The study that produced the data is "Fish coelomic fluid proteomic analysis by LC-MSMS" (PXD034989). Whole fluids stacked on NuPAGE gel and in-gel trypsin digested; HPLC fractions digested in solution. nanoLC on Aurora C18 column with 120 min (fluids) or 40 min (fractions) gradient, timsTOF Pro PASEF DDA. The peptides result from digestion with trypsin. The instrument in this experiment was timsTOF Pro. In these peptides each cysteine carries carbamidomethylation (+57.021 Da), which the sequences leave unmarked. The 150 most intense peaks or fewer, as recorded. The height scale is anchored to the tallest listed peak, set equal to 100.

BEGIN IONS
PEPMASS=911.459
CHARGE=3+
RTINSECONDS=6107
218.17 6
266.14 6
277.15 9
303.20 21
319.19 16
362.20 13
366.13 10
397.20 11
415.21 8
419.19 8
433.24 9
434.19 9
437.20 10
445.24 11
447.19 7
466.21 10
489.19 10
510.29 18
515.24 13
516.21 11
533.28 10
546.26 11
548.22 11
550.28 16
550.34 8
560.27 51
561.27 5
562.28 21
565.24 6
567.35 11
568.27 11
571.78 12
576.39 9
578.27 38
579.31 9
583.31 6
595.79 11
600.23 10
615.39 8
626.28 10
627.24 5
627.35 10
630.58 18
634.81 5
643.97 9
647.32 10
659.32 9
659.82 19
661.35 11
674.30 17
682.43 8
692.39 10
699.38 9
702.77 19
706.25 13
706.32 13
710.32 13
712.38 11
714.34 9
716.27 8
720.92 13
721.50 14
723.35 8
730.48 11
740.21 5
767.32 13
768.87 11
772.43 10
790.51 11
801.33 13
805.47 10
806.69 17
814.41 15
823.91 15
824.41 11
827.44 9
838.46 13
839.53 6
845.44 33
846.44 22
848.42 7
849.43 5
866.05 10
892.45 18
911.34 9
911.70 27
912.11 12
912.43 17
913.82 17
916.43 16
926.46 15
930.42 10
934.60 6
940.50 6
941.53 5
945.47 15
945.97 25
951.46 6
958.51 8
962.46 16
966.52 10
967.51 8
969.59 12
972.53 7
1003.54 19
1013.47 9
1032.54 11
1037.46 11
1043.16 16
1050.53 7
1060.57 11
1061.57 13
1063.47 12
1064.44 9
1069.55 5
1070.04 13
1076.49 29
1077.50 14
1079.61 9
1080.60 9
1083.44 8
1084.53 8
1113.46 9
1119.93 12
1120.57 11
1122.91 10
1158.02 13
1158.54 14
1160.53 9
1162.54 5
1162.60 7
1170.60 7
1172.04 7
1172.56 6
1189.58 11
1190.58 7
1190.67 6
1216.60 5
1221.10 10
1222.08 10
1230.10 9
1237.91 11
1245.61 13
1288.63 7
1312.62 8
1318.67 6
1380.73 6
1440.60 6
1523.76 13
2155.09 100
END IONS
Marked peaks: 319.19 [y3], 433.24 [y4], 562.28 [y5], 661.35 [y6], 962.46 [y8], 1076.49 [y9], 1189.58 [y10], 659.32 [y11^2], 723.35 [y12^2], 2155.09 [y19], 277.15 [b2], 578.27 [b5], 845.44 [b8], 958.51 [b9], 415.21 [y7-H2O^2], 1172.56 [y10-NH3], 714.34 [y12-H2O^2], 814.41 [y14-H2O^2], 1162.60 [y21-NH3^2], 560.27 [b5-H2O], 827.44 [b8-H2O], 940.50 [b9-H2O], 1069.55 [b10-H2O], 366.13 [int. YDS], 510.29 [int. PAVLE], 846.44 [b8 13C], 1077.50 [y9 13C], 1190.58 [y10 13C]
ID: LYDSVPAVLESLQQINDWVENATK
Estimated confidence: 0.90
Modifications: none
Calculated mass: 2731.3705 Da
Explained intensity: 28%
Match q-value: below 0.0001